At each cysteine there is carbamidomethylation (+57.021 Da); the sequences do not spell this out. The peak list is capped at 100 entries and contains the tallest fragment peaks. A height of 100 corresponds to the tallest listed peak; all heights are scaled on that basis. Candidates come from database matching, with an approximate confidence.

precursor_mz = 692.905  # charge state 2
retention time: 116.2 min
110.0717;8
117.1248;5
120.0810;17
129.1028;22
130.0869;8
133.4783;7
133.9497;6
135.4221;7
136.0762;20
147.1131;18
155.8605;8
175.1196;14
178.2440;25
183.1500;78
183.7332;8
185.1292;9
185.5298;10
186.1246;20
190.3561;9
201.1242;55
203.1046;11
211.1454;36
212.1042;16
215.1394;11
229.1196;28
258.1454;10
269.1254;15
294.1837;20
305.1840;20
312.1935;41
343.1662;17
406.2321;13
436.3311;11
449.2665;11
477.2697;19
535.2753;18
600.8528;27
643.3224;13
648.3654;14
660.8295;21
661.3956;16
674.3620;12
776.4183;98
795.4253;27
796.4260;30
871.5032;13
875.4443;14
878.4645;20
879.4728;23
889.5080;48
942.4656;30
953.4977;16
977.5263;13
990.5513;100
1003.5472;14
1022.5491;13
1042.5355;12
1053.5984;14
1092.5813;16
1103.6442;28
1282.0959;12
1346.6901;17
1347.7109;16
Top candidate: LAPITLN[+0.9840]AITAASK
Est. probability: 0.98
Other possibilities: -
Modifications: deamidation on N7
Share of listed intensity explained: 37%
Cleavages seen: 9 of 13
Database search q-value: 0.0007
Protein: Probable electron transfer flavoprotein subunit alpha, mitochondrial (F27D4.1, Q93615)
Protein's organism: Caenorhabditis elegans
Precursor neutral mass: 1383.795 Da
Matched peaks:
- y10, 990.5513
- y8, 776.4183
- y9, 889.5080
- int(PIT), 312.1935
- y11, 1103.6442
- y12^2, 600.8528
- y1-18, 129.1028
- y3, 305.1840
- int(PIT-18), 294.1837
- y5, 477.2697
- y1, 147.1131
- y7, 661.3956
- y9-18, 871.5032
- b2, 185.1292
- y1-17, 130.0869

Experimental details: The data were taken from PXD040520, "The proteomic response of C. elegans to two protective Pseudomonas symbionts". Sample: Caenorhabditis elegans. For digestion, trypsin was used. Measured on Orbitrap Fusion Lumos (HCD).